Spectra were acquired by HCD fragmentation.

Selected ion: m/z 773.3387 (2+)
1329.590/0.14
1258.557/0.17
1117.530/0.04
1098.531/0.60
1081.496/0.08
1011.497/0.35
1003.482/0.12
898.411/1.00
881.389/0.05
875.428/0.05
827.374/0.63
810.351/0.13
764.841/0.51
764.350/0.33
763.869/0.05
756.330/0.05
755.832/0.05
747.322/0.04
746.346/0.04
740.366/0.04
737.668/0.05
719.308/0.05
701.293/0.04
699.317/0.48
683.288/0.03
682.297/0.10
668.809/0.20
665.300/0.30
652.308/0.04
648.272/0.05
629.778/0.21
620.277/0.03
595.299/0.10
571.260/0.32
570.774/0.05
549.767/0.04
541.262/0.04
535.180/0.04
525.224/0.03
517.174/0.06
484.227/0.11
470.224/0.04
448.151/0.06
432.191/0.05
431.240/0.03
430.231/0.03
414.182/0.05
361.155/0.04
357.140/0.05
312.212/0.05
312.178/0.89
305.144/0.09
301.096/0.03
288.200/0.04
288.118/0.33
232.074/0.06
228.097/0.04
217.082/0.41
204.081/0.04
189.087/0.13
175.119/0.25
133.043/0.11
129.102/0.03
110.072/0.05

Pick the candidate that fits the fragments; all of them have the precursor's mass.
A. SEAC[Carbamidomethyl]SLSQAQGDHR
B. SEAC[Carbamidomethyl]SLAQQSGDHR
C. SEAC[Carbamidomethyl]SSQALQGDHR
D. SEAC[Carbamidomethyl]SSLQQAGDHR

(B)
Matched b and y ions: 16 for A, 20 for B, 14 for C and 14 for D.

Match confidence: 99%
Peak identities: 175.119 (y1), 312.178 (y2), 484.227 (y4), 571.260 (y5), 699.317 (y6), 827.374 (y7), 898.411 (y8), 1011.497 (y9), 1098.531 (y10), 549.767 (y10(2+)), 1258.557 (y11), 629.778 (y11(2+)), 1329.590 (y12), 665.300 (y12(2+)), 217.082 (b2), 288.118 (b3), 448.151 (b4), 535.180 (b5), 648.272 (b6), 719.308 (b7), 682.297 (y6-NH3), 810.351 (y7-NH3), 881.389 (y8-NH3), 1081.496 (y10-NH3), 541.262 (y10-NH3(2+)), 517.174 (b5-H2O), 701.293 (b7-H2O), 189.087 (a2), 204.081 (internal AC[Carbamidomethyl]-CO), 232.074 (internal AC[Carbamidomethyl]), 361.155 (internal C[Carbamidomethyl]SL), 432.191 (internal AC[Carbamidomethyl]SL), 110.072 (H immonium), 133.043 (C(cam) immonium)